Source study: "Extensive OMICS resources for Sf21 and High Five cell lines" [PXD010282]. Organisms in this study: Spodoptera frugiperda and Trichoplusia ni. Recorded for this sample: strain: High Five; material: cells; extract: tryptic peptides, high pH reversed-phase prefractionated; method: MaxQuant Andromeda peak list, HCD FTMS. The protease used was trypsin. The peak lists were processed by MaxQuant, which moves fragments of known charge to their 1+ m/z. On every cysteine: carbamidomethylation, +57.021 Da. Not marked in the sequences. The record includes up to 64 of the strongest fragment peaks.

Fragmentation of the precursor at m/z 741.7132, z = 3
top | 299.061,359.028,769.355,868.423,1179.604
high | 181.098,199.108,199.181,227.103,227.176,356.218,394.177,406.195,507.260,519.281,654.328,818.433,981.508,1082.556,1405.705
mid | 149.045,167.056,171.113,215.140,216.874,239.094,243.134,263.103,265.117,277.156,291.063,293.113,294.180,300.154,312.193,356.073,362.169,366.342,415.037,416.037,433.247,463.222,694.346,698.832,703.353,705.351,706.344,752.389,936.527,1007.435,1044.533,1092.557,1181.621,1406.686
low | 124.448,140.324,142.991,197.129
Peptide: IIEYIGEPEPTLVDFICSK 99%
Modifications: only the fixed ones
Elemental formula: C102H159N21O32S
Error: -0.1 ppm
Cleavages seen: 12 of 18
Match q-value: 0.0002
Measured neutral mass: 2222.118 Da
Order taken from the database: I5-E7, P8-E9, C17-K19
Marked peaks: {"171.113": "int. IG", "181.098": "int. PT-H2O", "197.129": "int. TL-H2O", "199.108": "int. PT", "199.181": "a2", "215.140": "int. TL", "227.103": "int. EP", "227.176": "b2", "243.134": "int. IE", "263.103": "int. DF", "265.117": "int. EY-CO", "277.156": "int. YI", "293.113": "int. EY", "294.180": "int. PTL-H2O", "300.154": "int. IGE", "312.193": "int. PTL", "356.218": "b3", "362.169": "int. VDF", "394.177": "y3", "406.195": "int. IEY", "463.222": "int. EYIG", "507.260": "y4", "519.281": "b4", "654.328": "y5", "694.346": "y12-H2O(2+)", "703.353": "y12(2+)", "769.355": "y6", "818.433": "b7", "868.423": "y7", "981.508": "y8", "1044.533": "b9", "1082.556": "y9", "1179.604": "y10", "1405.705": "y12"}